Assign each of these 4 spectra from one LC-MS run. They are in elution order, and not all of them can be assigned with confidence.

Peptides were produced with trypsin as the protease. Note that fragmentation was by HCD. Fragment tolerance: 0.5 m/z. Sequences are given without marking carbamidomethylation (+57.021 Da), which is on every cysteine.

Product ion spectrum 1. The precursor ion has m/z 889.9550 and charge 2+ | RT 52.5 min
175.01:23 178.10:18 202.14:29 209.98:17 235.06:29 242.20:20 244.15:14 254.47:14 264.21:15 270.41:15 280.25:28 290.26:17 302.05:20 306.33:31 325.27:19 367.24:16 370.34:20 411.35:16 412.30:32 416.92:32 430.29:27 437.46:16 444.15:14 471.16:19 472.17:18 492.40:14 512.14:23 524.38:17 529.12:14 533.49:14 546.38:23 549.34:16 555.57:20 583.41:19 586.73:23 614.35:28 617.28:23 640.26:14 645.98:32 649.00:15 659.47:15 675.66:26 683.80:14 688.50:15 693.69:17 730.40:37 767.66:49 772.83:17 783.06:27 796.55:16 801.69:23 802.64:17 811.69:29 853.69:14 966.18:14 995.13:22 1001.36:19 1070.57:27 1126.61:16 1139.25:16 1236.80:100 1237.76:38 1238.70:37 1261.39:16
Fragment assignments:
y1: 175.01
b4-H2O: 325.27
b5-H2O: 412.30
b5: 430.29
b7: 640.26
y13^2+: 675.66
y15^2+: 767.66
y7: 796.55
y8: 853.69
y12: 1236.80
y12 isotope: 1237.76
Peptide matches: {"SASPSLPASQGPLPQGER": 0.75}

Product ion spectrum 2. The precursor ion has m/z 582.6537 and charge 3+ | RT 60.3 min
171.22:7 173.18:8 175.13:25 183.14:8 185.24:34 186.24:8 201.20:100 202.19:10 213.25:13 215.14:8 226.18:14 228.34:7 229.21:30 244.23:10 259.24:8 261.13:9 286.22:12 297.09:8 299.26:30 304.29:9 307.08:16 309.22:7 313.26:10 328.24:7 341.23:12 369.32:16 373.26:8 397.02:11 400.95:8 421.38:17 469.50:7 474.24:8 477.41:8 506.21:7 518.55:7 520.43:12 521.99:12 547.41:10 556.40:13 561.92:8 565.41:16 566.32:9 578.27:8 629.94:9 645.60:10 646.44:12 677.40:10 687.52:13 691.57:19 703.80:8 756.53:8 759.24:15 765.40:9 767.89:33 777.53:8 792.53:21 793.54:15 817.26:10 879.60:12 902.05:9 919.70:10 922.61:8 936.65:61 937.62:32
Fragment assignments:
y1: 175.13
a2: 185.24
b2: 213.25
y2-H2O: 286.22
y2: 304.29
a3: 313.26
b3: 341.23
y11^3+: 469.50
y9^2+: 556.40
y10^2+: 629.94
y11^2+: 703.80
y6: 756.53
y12^2+: 767.89
b13-H2O^2+: 777.53
y13^2+: 817.26
Peptide matches: {"IVQFFAQRPQVQER": 0.90}
Modified residues: none
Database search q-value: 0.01

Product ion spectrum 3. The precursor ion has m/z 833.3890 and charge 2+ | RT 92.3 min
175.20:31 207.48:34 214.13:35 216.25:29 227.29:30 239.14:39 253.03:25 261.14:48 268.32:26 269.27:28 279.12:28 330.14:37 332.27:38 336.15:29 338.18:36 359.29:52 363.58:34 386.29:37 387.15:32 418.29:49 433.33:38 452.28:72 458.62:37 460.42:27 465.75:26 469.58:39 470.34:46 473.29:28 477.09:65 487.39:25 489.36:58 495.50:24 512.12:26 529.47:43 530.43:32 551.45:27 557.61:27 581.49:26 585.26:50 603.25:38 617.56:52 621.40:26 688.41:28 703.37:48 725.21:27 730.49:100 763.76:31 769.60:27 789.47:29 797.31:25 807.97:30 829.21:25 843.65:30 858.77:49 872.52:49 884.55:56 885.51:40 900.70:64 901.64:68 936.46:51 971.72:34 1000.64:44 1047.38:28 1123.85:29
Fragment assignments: nothing assigned
Peptide matches: unknown

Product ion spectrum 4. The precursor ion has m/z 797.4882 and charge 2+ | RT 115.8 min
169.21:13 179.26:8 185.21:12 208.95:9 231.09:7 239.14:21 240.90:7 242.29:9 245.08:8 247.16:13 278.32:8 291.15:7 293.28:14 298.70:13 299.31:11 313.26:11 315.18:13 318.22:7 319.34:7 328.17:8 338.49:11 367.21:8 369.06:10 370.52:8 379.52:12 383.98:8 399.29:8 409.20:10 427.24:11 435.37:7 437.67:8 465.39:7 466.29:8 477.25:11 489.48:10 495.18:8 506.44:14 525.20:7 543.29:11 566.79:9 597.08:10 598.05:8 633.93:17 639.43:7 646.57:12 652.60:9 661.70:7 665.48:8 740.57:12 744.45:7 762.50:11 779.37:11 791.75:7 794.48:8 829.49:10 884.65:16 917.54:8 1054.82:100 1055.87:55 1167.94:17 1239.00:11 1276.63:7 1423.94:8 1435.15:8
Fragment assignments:
y3: 315.18
b3: 328.17
b4-H2O: 409.20
b4: 427.24
y11^2+: 633.93
y9: 1054.82
y9 isotope: 1055.87
y10: 1167.94
Peptide matches: {"TLIVLEKQRPTPAK": 0.50}